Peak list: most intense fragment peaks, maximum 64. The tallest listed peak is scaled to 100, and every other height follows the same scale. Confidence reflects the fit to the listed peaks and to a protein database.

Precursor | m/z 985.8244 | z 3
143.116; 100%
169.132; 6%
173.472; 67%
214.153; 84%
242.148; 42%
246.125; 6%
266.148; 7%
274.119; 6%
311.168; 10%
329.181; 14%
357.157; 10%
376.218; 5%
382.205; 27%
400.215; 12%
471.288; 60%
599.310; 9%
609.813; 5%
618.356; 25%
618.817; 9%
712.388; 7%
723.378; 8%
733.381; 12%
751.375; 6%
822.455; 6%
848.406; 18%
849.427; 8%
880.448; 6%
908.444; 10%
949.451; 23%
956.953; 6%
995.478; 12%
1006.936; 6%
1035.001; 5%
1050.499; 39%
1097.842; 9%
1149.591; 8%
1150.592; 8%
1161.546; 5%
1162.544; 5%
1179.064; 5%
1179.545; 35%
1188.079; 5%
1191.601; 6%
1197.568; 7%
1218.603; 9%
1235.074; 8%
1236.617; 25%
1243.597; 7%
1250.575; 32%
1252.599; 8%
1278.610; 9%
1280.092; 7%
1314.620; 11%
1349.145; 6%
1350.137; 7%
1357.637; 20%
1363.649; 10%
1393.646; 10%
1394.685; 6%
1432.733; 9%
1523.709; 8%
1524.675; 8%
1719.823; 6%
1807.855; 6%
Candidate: (+57.02)-LASAAQLNSHVSPVC(+57.02)LAETTDDFPGGLK (0.65)
Peak assignments:
- 143.116: a1
- 214.153: a2
- 471.288: y5
- 242.148: b2
- 1050.499: y10
- 1179.545: y11
- 1250.575: y12
- 382.205: b4-H2O
- 618.356: y6
- 1236.617: b12
- 949.451: y9
- 1357.637: y26++
- 848.406: y8
- 329.181: b3
- 733.381: y7
- 995.478: b19-NH3++
- 400.215: b4
- 357.157: int PVC(+57.02)
- 1363.649: y13
- 311.168: b3-H2O
- 1432.733: b14
- 599.310: b6
- 618.817: b12++
- 1278.610: y24++
- 1218.603: b12-H2O
- 1150.592: b11 13C
- 1523.709: y14
- 1149.591: b11
- 712.388: b7
- 246.125: int C(+57.02)L-CO
- 274.119: int C(+57.02)L
- 1349.145: y26-NH3++
- 880.448: b17-NH3++
- 1719.823: y16
- 1162.544: y11-H2O 13C
- 1179.064: y22++
- 609.813: b12-H2O++
- 1161.546: y11-H2O

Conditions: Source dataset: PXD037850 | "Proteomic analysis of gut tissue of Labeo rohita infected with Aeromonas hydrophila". Species of origin: Labeo rohita. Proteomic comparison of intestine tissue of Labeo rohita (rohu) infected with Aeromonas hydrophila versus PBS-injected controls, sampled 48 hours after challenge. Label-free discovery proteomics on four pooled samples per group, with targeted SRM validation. Experimental condition: material: intestine tissue; treatment: vehicle (PBS injection); time: 48 hours post infection. enzyme=trypsin. Spectra were recorded on Orbitrap Fusion using HCD fragmentation.